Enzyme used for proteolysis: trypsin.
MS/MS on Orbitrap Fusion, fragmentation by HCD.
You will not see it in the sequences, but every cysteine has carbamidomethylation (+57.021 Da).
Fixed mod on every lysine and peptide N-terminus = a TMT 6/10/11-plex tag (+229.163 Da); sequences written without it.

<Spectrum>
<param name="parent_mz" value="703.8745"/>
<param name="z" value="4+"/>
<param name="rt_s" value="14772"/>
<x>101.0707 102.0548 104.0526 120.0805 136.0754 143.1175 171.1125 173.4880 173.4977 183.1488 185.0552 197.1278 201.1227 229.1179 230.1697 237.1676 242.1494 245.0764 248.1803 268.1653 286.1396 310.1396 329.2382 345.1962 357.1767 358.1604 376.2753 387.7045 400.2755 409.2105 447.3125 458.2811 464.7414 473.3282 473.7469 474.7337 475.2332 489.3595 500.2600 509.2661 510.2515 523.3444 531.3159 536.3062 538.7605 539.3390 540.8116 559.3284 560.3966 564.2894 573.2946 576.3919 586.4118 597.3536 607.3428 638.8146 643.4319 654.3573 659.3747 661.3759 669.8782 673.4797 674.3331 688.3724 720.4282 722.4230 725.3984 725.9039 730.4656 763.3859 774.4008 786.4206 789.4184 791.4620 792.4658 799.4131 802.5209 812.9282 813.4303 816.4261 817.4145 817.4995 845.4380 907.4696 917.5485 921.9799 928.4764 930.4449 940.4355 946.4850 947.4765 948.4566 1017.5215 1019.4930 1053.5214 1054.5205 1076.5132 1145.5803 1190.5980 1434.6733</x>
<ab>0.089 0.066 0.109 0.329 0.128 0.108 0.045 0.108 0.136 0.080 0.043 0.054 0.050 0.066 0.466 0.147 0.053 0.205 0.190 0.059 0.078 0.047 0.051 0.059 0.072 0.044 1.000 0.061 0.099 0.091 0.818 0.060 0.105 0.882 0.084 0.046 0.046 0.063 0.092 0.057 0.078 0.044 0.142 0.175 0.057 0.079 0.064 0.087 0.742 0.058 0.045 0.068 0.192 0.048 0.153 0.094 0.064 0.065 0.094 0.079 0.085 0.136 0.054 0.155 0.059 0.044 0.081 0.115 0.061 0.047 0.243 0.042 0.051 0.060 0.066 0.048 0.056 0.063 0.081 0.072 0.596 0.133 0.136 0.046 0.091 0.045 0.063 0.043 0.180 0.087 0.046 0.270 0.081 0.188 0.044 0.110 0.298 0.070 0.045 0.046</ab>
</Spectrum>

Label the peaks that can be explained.
376.2753 -> y1, 473.3282 -> y2, 237.1676 -> y2++, 586.4118 -> y3, 643.4319 -> y4, 730.4656 -> y5, 817.4995 -> y6, 329.2382 -> b1, 400.2755 -> b2, 531.3159 -> b3, 659.3747 -> b4, 774.4008 -> b5, 845.4380 -> b6, 946.4850 -> b7, 1017.5215 -> b8, 1145.5803 -> b9, 928.4764 -> b7-H2O, 268.1653 -> int. GLP, 101.0707 -> imm. Q, 104.0526 -> imm. M, 120.0805 -> imm. F, 230.1697 -> intact tag

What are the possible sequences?
VAMQDATAQMAM[Oxidation]LQFISSGLPK - highly likely, 95%

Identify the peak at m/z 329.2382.
m/z 329.2382 = b1; the first residue (V), charge 1+.

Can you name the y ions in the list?
y1, y2, y3, y4, y5 and y6.

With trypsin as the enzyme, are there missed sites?
No missed sites.

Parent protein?
Aconitate hydratase, mitochondrial (ACO2, P16276), residues 96 to 117 (shared; other genes: 9).